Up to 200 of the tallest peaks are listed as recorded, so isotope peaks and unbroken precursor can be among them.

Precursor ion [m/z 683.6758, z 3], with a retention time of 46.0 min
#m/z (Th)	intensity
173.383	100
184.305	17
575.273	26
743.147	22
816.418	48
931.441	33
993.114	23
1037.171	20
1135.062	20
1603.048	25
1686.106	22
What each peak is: 575.273 [y5], 816.418 [y8], 931.441 [y9]
Top candidate: LGGSDFDLTIVDGALDAVDR
Estimated confidence: 60%
Observed mass: 2048.006 Da

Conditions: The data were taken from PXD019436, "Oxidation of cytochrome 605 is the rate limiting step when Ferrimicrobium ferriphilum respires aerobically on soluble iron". Species sampled: Ferrimicrobium acidiphilum DSM 19497. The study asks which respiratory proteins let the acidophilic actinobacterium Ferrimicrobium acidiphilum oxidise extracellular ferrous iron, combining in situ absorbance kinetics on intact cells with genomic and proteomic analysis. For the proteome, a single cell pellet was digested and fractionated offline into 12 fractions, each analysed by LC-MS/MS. Sample conditions: strain: DSM 19497; material: cells. Proteins were subjected to digestion with trypsin. MS instrument: Orbitrap Fusion | fragmentation: HCD.